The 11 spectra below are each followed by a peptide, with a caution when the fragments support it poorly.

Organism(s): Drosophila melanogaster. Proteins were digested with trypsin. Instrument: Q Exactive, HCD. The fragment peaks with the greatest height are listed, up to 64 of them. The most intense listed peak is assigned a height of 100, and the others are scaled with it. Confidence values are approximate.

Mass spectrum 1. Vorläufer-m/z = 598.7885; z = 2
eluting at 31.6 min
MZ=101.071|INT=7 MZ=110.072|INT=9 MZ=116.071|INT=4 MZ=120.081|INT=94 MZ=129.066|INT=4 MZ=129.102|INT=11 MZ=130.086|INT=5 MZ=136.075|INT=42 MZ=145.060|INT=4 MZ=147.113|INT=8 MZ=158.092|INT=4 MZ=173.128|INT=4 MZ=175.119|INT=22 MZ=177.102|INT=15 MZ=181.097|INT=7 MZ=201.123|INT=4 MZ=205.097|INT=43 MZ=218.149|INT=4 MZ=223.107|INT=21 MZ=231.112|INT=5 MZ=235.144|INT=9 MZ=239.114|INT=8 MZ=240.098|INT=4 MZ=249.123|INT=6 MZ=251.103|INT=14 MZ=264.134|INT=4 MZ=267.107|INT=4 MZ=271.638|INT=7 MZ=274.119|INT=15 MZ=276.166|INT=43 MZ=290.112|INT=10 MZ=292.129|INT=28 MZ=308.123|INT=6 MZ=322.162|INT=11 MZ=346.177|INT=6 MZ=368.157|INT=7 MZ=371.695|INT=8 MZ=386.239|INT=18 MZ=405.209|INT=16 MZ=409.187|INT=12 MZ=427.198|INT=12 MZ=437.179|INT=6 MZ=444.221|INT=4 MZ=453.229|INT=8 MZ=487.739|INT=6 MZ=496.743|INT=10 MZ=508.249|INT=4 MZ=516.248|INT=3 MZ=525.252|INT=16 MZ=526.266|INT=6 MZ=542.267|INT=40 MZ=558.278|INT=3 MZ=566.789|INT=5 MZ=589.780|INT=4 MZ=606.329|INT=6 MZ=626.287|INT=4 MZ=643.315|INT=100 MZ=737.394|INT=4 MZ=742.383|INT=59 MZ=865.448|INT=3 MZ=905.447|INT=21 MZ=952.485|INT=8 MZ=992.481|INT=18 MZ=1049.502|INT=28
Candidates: {"FGSYVTHETR": 0.99}
Observed mass: 1195.562 Da
Peak assignments: 175.12 (y_1) | 276.17 (y_2) | 405.21 (y_3) | 542.27 (y_4) | 643.32 (y_5) | 322.16 (y_5^2) | 742.38 (y_6) | 371.70 (y_6^2) | 905.45 (y_7) | 453.23 (y_7^2) | 992.48 (y_8) | 496.74 (y_8^2) | 1049.50 (y_9) | 525.25 (y_9^2) | 205.10 (b_2) | 292.13 (b_3) | 158.09 (y_1-NH3) | 626.29 (y_5-NH3) | 444.22 (y_7-H2O^2) | 487.74 (y_8-H2O^2) | 516.25 (y_9-H2O^2) | 274.12 (b_3-H2O) | 437.18 (b_4-H2O) | 177.10 (a_2) | 264.13 (a_3) | 589.78 (precursor-H2O^2) | 145.06 (int(GS)) | 173.13 (int(VT-CO)) | 201.12 (int(VT)) | 223.11 (int(SY-CO)) | 239.11 (int(TH)) | 251.10 (int(SY)) | 267.11 (int(HE)) | 290.11 (int(GSY-H2O)) | 308.12 (int(GSY)) | 368.16 (int(THE)) | 110.07 (imm H) | 120.08 (imm F) | 136.08 (imm Y)

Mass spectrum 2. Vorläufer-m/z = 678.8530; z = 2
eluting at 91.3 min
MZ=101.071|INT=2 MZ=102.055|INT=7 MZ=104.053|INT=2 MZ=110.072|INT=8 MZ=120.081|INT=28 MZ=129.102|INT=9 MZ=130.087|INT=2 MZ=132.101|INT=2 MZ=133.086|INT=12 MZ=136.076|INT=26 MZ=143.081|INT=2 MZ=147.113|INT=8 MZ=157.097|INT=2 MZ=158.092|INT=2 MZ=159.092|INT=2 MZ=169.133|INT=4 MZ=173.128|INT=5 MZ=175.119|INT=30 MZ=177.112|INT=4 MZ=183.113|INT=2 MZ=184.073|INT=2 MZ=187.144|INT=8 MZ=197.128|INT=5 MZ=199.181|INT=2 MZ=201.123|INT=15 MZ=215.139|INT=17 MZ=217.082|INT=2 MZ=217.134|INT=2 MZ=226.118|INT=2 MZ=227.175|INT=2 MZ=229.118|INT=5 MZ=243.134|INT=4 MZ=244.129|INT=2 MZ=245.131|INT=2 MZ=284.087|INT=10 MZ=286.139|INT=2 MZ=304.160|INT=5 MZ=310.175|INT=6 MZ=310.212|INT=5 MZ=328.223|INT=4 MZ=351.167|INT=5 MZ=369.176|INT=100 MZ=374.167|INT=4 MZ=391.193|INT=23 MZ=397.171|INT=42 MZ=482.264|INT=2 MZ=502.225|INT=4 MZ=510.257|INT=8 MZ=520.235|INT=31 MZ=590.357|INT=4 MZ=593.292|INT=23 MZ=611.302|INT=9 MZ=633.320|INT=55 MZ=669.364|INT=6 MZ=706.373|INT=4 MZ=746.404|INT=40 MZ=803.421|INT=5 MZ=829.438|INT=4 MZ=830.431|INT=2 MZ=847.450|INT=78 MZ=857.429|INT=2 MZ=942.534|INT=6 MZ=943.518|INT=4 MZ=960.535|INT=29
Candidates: {"EGD(-h2o)ILTLLESER": 0.80, "E(-h2o)GDILTLLESER": 0.10, "anything else": 0.10}
Positional isomers that this scan does not fully resolve.
Protein match: Small ribosomal subunit protein eS28 (RpS28b, Q9W334)
Organism: Drosophila melanogaster
Observed mass: 1355.691 Da
Peak assignments under the best match: 175.12 (y_1) | 304.16 (y_2) | 391.19 (y_3) | 520.24 (y_4) | 633.32 (y_5) | 746.40 (y_6) | 847.45 (y_7) | 960.54 (y_8) | 284.09 (b_3) | 397.17 (b_4) | 510.26 (b_5) | 611.30 (b_6) | 158.09 (y_1-NH3) | 374.17 (y_3-NH3) | 502.23 (y_4-H2O) | 829.44 (y_7-H2O) | 830.43 (y_7-NH3) | 593.29 (b_6-H2O) | 706.37 (b_7-H2O) | 102.06 (a_1) | 369.18 (a_4) | 482.26 (a_5) | 187.14 (int(LT-CO)) | 197.13 (int(LT-H2O)) | 199.18 (int(IL-CO)) | 215.14 (int(LT)) | 217.08 (int(ES)) | 227.18 (int(IL)) | 243.13 (int(LE)) | 310.21 (int(ILT-H2O)) | 328.22 (int(ILT))

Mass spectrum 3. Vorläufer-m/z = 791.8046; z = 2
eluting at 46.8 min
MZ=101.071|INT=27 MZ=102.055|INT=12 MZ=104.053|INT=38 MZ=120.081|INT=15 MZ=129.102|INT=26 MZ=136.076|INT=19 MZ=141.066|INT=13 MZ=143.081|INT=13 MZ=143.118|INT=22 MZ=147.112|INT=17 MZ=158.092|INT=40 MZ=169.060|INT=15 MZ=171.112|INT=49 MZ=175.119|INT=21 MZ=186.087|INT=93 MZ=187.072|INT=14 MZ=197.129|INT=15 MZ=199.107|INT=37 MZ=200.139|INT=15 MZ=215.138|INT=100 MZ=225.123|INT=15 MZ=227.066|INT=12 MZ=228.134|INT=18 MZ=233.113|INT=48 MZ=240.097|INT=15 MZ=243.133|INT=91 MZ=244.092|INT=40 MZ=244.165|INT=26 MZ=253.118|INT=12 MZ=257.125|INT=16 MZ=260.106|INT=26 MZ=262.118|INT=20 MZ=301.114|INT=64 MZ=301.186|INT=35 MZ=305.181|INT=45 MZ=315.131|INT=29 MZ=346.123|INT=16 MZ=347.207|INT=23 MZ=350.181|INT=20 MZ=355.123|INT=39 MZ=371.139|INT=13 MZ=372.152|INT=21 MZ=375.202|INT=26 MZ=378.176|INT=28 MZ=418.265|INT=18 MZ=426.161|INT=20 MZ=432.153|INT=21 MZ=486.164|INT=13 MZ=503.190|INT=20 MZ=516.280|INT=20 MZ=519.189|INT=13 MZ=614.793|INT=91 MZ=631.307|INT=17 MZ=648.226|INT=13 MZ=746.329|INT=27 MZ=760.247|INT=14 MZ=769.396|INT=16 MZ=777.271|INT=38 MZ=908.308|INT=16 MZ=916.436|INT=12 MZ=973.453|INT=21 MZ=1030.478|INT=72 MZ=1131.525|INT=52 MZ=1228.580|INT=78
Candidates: {"NADMSEEMQQDAVD": 0.99}
Observed mass: 1581.595 Da
Peak assignments: 233.11 (y_2) | 186.09 (b_2) | 301.11 (b_3) | 432.15 (b_4) | 519.19 (b_5) | 648.23 (b_6) | 777.27 (b_7) | 908.31 (b_8) | 169.06 (b_2-NH3) | 760.25 (b_7-NH3) | 158.09 (a_2) | 315.13 (int(QDA)) | 346.12 (int(SEE)) | 372.15 (int(QQD)) | 503.19 (int(MQQD)) | 101.07 (imm Q) | 102.06 (imm E) | 104.05 (imm M)

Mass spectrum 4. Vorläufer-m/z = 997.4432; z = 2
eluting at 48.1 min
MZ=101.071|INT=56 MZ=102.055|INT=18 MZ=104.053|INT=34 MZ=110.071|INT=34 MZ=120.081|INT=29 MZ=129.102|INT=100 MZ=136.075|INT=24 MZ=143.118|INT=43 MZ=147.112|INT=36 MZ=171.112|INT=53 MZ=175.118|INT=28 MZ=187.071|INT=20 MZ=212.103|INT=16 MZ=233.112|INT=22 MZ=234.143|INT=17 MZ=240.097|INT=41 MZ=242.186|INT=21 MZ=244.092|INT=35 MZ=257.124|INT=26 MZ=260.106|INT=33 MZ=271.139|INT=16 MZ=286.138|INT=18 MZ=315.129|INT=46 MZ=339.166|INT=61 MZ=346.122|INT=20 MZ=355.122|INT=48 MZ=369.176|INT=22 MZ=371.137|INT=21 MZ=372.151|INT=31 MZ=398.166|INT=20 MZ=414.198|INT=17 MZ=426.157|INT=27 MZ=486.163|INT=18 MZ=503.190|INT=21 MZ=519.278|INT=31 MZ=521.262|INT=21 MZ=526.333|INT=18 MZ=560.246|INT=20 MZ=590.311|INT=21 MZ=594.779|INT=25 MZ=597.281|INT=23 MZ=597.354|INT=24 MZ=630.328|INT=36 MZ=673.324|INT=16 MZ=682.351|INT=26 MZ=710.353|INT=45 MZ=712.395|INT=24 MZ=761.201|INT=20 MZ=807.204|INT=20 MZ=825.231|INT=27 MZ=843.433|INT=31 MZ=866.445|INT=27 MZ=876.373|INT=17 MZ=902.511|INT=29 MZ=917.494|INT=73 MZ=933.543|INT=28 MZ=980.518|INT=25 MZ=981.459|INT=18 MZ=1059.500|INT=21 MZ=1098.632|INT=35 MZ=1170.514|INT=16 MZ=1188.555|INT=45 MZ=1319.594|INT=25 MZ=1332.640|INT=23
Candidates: {"AVIKNADMSEEMQQDAVD": 0.90}
Observed mass: 1992.872 Da
Peak assignments: 233.11 (y_2) | 171.11 (b_2) | 526.33 (b_5) | 712.40 (b_7) | 843.43 (b_8) | 1059.50 (b_10) | 1188.56 (b_11) | 594.78 (b_11^2) | 1319.59 (b_12) | 286.14 (y_3-H2O) | 143.12 (a_2) | 315.13 (int(QDA)) | 346.12 (int(SEE)) | 372.15 (int(QQD)) | 414.20 (int(QDAV)) | 503.19 (int(MQQD)) | 101.07 (imm Q) | 102.06 (imm E) | 104.05 (imm M)

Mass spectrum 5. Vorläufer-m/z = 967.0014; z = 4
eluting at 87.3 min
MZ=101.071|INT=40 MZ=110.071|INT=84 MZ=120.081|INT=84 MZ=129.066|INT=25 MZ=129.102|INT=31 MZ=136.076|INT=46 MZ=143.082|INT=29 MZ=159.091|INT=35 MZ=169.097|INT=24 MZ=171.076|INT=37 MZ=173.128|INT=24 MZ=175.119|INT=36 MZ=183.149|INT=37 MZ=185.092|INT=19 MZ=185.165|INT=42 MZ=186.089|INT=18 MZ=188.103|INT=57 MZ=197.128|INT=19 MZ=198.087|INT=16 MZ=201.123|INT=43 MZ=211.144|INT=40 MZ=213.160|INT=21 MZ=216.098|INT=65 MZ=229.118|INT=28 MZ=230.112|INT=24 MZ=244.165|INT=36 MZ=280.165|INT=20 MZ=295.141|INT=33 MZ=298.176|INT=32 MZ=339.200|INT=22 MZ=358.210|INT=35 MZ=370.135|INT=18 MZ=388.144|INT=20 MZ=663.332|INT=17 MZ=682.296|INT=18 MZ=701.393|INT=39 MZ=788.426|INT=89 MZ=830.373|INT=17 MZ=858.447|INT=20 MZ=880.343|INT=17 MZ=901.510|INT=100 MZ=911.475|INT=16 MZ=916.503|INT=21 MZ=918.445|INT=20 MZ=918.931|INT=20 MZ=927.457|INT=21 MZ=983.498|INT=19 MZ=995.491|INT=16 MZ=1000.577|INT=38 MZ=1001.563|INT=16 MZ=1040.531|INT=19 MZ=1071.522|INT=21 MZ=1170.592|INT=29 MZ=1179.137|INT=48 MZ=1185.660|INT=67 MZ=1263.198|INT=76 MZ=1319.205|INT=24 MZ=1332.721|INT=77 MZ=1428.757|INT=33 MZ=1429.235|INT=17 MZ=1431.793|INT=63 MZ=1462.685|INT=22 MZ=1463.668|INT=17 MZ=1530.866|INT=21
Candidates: {"NTNGSQFFITTQPAPHLDNIHVVFGQVISGQELVR picked at isotope +1": 0.65, "NTN(deam)GSQFFITTQPAPHLDNIHVVFGQVISGQELVR": 0.20, "anything else": 0.15}
Deamidation and a 13C precursor both add about 1 Da.
Protein match: peptidylprolyl isomerase (Moca-cyp, Q8IGV4)
Organism: Drosophila melanogaster
Observed mass: 3863.976 Da (M+1 peak)
Peak assignments under the best match: 175.12 (y_1) | 701.39 (y_6) | 788.43 (y_7) | 901.51 (y_8) | 1000.58 (y_9) | 1185.66 (y_11) | 1332.72 (y_12) | 1431.79 (y_13) | 1530.87 (y_14) | 1179.14 (y_21^2) | 216.10 (b_2) | 198.09 (b_2-H2O) | 370.14 (b_4-NH3) | 188.10 (a_2) | 169.10 (int(PA)) | 173.13 (int(IS-CO)) | 185.17 (int(VI-CO)) | 186.09 (int(GQ)) | 201.12 (int(IS)) | 213.16 (int(VI)) | 229.12 (int(LD)) | 230.11 (int(TQ)) | 295.14 (int(FF)) | 101.07 (imm Q) | 110.07 (imm H) | 120.08 (imm F)

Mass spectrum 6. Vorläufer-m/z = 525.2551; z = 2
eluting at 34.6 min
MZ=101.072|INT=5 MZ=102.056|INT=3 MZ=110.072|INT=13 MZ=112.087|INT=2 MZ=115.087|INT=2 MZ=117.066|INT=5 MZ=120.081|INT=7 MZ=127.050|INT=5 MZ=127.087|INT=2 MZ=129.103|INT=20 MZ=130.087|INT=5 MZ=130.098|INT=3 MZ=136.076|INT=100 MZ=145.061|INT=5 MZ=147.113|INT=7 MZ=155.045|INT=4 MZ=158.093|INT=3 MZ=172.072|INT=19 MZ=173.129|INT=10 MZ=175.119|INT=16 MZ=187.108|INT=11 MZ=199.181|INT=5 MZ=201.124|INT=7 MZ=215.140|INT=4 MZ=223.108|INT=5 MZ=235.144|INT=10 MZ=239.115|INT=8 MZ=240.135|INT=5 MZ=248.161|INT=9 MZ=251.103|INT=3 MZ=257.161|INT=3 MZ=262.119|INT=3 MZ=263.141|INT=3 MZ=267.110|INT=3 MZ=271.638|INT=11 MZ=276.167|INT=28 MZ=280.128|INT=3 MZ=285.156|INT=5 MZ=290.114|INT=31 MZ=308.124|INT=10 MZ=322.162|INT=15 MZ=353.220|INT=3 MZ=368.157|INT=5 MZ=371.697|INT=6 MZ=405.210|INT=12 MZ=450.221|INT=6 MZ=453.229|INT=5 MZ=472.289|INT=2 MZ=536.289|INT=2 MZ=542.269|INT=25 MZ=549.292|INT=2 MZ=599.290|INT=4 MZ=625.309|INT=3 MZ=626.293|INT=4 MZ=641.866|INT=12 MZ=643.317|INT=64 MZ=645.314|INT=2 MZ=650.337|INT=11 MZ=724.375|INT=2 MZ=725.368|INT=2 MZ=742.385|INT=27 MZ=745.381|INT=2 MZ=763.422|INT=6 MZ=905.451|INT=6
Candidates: {"GSYVTHETR": 0.99}
Observed mass: 1048.496 Da
Peak assignments: 175.12 (y_1) | 276.17 (y_2) | 405.21 (y_3) | 542.27 (y_4) | 271.64 (y_4^2) | 643.32 (y_5) | 322.16 (y_5^2) | 742.39 (y_6) | 371.70 (y_6^2) | 905.45 (y_7) | 453.23 (y_7^2) | 145.06 (b_2) | 308.12 (b_3) | 158.09 (y_1-NH3) | 625.31 (y_5-H2O) | 626.29 (y_5-NH3) | 724.38 (y_6-H2O) | 127.05 (b_2-H2O) | 290.11 (b_3-H2O) | 117.07 (a_2) | 280.13 (a_3) | 173.13 (int(VT-CO)) | 201.12 (int(VT)) | 223.11 (int(SY-CO)) | 235.14 (int(YV-CO)) | 239.12 (int(TH)) | 251.10 (int(SY)) | 263.14 (int(YV)) | 267.11 (int(HE)) | 368.16 (int(THE)) | 102.06 (imm E) | 110.07 (imm H) | 112.09 (imm R-NH3) | 136.08 (imm Y)

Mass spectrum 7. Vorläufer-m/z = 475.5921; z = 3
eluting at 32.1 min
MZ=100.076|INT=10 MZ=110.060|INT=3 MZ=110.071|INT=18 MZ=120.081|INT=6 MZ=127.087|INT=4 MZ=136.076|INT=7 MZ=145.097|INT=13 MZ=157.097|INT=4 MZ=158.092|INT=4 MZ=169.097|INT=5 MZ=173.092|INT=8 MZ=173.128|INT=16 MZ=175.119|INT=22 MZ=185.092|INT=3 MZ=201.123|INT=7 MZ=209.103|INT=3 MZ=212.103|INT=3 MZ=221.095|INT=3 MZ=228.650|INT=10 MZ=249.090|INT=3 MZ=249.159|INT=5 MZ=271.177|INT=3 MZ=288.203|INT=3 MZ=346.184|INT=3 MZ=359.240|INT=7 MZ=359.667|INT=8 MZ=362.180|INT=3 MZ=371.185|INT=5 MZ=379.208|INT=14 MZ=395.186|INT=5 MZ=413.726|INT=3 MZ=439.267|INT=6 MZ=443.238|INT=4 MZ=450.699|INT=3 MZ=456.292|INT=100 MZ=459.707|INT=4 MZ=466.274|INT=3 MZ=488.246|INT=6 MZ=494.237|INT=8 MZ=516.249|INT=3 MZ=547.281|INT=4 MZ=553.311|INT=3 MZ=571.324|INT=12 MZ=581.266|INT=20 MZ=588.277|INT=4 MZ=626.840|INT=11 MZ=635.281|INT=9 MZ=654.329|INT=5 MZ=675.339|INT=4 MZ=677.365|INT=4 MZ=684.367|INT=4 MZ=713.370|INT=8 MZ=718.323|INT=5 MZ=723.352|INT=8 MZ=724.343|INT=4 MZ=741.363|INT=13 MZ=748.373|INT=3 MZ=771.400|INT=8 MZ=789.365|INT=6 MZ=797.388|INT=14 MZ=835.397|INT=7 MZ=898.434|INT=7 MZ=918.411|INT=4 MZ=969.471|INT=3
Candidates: {"ATNRPNSIDPALR": 0.99}
Observed mass: 1423.754 Da
Peak assignments: 175.12 (y_1) | 288.20 (y_2) | 359.24 (y_3) | 456.29 (y_4) | 228.65 (y_4^2) | 571.32 (y_5) | 626.84 (y_11^2) | 677.37 (y_12^2) | 173.09 (b_2) | 443.24 (b_4) | 654.33 (b_6) | 741.36 (b_7) | 371.19 (b_7^2) | 969.47 (b_9) | 158.09 (y_1-NH3) | 271.18 (y_2-NH3) | 439.27 (y_4-NH3) | 553.31 (y_5-H2O) | 723.35 (b_7-H2O) | 724.34 (b_7-NH3) | 362.18 (b_7-H2O^2) | 145.10 (a_2) | 713.37 (a_7) | 169.10 (int(PA)) | 173.13 (int(SI-CO)) | 201.12 (int(SI)) | 212.10 (int(PN))

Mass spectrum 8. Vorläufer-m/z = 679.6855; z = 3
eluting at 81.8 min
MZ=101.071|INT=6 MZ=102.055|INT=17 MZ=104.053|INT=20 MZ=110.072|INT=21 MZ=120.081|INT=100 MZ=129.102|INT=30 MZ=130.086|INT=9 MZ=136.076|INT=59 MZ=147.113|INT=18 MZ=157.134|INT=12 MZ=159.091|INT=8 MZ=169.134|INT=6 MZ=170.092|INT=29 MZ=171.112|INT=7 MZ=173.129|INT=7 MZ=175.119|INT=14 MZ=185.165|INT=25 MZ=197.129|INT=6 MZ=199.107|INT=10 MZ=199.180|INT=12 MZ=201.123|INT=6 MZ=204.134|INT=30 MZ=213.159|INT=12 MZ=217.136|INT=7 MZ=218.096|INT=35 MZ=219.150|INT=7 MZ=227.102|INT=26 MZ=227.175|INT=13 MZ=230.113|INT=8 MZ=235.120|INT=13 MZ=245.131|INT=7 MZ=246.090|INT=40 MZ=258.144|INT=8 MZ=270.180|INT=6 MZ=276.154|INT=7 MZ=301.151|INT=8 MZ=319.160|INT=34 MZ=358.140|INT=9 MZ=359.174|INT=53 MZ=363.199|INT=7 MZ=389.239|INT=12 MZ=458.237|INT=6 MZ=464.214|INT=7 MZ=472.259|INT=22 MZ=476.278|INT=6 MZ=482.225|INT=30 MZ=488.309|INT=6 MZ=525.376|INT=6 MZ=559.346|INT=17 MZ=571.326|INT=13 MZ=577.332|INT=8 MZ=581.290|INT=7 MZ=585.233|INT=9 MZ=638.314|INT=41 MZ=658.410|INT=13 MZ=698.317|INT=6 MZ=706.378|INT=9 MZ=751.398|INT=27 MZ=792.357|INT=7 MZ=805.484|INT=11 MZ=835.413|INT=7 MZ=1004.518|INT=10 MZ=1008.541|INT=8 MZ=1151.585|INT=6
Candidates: {"NMIIVPEMTGSIIGVYN(deam)GK": 0.99}
Protein match: 40S ribosomal protein S15 (RpS15, Q7JZW2)
Organism: Drosophila melanogaster
Observed mass: 2036.035 Da
Peak assignments: 147.11 (y_1) | 204.13 (y_2) | 319.16 (y_3) | 482.23 (y_4) | 581.29 (y_5) | 638.31 (y_6) | 751.40 (y_7) | 1008.54 (y_10) | 246.09 (b_2) | 359.17 (b_3) | 472.26 (b_4) | 571.33 (b_5) | 129.10 (y_1-H2O) | 130.09 (y_1-NH3) | 301.15 (y_3-H2O) | 464.21 (y_4-H2O) | 218.10 (a_2) | 169.13 (int(VP-CO)) | 171.11 (int(IG)) | 173.13 (int(SI-CO)) | 185.17 (int(IV-CO)) | 197.13 (int(VP)) | 199.11 (int(PE-CO)) | 199.18 (int(II-CO)) | 201.12 (int(SI)) | 213.16 (int(IV)) | 217.14 (int(MI-CO)) | 227.10 (int(PE)) | 227.18 (int(II)) | 245.13 (int(MI)) | 258.14 (int(GSI)) | 270.18 (int(IGV)) | 358.14 (int(PEM)) | 102.06 (imm E) | 104.05 (imm M) | 136.08 (imm Y)

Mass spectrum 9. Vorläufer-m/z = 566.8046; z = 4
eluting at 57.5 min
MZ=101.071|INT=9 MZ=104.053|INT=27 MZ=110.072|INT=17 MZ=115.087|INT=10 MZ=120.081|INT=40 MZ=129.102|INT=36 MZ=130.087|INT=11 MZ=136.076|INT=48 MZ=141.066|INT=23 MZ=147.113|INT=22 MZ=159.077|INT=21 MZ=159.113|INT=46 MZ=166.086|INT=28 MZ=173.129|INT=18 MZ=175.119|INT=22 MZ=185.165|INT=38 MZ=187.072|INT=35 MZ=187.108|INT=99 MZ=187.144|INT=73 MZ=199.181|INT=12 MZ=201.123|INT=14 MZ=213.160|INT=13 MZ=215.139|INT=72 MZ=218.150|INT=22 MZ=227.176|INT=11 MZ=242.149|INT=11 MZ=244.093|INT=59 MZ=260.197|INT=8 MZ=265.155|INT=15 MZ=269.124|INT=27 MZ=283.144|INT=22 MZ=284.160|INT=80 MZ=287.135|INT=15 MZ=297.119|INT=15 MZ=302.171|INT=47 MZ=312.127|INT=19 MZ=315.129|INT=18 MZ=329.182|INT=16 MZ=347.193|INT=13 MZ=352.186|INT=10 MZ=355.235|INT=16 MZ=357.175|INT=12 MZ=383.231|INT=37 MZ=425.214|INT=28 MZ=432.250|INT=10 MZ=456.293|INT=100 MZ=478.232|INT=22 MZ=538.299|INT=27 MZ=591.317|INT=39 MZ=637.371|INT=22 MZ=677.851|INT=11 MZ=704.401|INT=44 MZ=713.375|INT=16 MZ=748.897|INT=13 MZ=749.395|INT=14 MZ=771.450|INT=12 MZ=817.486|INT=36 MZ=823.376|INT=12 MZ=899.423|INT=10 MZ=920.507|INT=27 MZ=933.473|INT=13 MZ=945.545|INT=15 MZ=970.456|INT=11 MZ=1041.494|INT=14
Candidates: {"SSHLIVMAATN(deam)RPNSIDPALR": 0.45, "SSHLIVMAATNRPN(deam)SIDPALR": 0.35, "anything else": 0.20}
Positional isomers that this scan does not fully resolve.
Observed mass: 2263.189 Da
Peak assignments under the best match: 175.12 (y_1) | 456.29 (y_4) | 677.85 (y_12^2) | 713.38 (y_13^2) | 748.90 (y_14^2) | 312.13 (b_3) | 425.21 (b_4) | 538.30 (b_5) | 637.37 (b_6) | 104.05 (imm M) | 110.07 (imm H) | 749.40 (y_14^2 iso1)

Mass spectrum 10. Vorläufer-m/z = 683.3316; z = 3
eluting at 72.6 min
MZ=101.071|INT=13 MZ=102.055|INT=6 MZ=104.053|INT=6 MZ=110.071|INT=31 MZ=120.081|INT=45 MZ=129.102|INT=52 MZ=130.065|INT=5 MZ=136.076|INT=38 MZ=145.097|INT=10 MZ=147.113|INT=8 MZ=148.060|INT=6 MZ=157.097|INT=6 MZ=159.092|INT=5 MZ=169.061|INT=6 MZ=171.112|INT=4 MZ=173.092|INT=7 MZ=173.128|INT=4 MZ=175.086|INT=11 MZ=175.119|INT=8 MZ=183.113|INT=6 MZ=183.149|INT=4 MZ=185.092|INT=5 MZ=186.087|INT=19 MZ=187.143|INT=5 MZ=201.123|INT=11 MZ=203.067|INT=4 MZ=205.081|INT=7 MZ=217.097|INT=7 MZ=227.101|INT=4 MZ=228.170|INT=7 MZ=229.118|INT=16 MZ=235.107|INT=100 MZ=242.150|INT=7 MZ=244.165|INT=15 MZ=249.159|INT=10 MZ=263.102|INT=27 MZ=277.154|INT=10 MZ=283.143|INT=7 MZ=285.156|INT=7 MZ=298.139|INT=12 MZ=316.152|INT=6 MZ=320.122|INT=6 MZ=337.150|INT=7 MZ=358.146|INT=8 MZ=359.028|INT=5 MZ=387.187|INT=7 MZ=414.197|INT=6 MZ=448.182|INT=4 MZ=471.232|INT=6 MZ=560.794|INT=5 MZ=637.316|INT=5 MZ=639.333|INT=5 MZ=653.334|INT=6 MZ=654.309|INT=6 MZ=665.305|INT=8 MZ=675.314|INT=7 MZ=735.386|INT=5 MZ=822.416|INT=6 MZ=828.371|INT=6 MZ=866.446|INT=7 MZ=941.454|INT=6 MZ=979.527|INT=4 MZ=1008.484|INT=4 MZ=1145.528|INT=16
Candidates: {"DFGQVEVKPEMIGHYLGE": 0.90}
Protein match: 40S ribosomal protein S15 (RpS15, Q7JZW2)
Organism: Drosophila melanogaster
Observed mass: 2046.973 Da
Peak assignments: 148.06 (y_1) | 205.08 (y_2) | 675.31 (y_6) | 1145.53 (y_10) | 637.32 (y_11^2) | 263.10 (b_2) | 320.12 (b_3) | 448.18 (b_4) | 235.11 (a_2) | 171.11 (int(IG)) | 186.09 (int(GQ)) | 201.12 (int(VE-CO)) | 227.10 (int(PE)) | 228.17 (int(VK)) | 229.12 (int(VE)) | 249.16 (int(YL-CO)) | 277.15 (int(YL)) | 285.16 (int(GQV)) | 414.20 (int(GQVE)) | 471.23 (int(IGHY)) | 665.31 (int(PEMIGH)) | 101.07 (imm Q) | 102.06 (imm E) | 104.05 (imm M) | 110.07 (imm H) | 120.08 (imm F) | 136.08 (imm Y)

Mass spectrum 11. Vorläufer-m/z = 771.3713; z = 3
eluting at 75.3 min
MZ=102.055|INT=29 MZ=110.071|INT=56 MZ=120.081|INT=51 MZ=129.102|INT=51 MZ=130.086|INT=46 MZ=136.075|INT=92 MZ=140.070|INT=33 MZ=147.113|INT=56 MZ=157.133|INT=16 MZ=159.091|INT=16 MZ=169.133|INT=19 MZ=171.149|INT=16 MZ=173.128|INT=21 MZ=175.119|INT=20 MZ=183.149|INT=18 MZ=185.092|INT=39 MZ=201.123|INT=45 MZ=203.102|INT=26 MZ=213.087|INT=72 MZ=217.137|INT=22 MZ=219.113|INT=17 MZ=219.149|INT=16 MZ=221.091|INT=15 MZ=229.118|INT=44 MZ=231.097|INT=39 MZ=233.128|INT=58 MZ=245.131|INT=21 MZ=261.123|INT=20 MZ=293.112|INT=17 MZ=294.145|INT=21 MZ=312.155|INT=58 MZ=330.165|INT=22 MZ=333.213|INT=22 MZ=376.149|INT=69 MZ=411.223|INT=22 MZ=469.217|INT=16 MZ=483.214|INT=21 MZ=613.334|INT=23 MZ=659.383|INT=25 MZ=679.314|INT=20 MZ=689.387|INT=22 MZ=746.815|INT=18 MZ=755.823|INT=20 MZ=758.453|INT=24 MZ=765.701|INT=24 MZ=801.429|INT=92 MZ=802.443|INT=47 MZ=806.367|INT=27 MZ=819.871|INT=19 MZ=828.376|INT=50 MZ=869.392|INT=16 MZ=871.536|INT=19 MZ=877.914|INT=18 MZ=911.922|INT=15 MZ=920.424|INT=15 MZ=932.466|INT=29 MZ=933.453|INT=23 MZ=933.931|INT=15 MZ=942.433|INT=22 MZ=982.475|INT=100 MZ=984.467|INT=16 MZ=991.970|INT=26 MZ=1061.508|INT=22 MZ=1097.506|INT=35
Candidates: {"ETVVEVPNTTWTDIGGLESVK with a calcium ion in place of two protons (+37.947 Da); the site is not settled": 0.40, "anything else": 0.60}
Observed mass: 2311.092 Da
Peak assignments: 147.11 (y_1) | 333.21 (y_3) | 689.39 (y_7) | 828.38 (y_15^2) | 877.91 (y_16^2) | 942.43 (y_17^2) | 991.97 (y_18^2) | 231.10 (b_2) | 330.17 (b_3) | 129.10 (y_1-H2O) | 130.09 (y_1-NH3) | 469.22 (y_9-H2O^2) | 819.87 (y_15-NH3^2) | 933.93 (y_17-NH3^2) | 213.09 (b_2-H2O) | 312.16 (b_3-H2O) | 411.22 (b_4-H2O) | 102.06 (a_1) | 203.10 (a_2) | 159.09 (imm W)